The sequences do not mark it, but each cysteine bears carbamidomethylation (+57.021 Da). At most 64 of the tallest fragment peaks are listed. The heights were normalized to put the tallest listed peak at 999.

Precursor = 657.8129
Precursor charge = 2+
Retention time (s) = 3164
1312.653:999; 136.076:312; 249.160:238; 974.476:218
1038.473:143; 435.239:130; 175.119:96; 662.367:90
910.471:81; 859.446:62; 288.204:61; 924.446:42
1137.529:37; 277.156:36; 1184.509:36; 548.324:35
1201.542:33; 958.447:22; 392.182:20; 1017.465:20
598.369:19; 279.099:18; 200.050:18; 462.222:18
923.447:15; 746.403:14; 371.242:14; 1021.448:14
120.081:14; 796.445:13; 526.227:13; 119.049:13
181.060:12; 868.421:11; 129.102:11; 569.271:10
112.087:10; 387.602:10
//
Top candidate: IYDNM[+15.9949]NIM[+15.9949]LR 0.99
Formula: C55H91N15O18S2
Calculated mass: 1313.6108 Da
Share of listed intensity explained: 55%
Cleavages seen: 8 of 9
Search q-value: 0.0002
Protein match: Cilia- and flagella-associated protein 43 (Dmel\CG17687, Q9VU57)
Position in protein: 950-959
Organism: Drosophila melanogaster
Precursor neutral mass: 1313.611 Da
Peaks accounted for: immonium R-17 112.087 | immonium Y 136.076 | y1 175.119 | a2 249.160 | b2 277.156 | YD internal 279.099 | y2 288.204 | y3-64 371.242 | b3 392.182 | y3 435.239 | y7^2 462.222 | y4 548.324 | y5-64 598.369 | y5 662.367 | y7-64 859.446 | y7 923.447 | y8-64 974.476 | y8-17 1021.448 | y8 1038.473 | y9-17 1184.509 | y9 1201.542

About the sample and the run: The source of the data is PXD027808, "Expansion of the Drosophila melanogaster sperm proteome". The specimen is from Drosophila melanogaster. Sample details: strain: w1118; material: sperm from seminal vesicles; time: 7 days old; medium: cornmeal medium. The protein sample was treated with trypsin for digestion. The spectra were recorded on Q Exactive.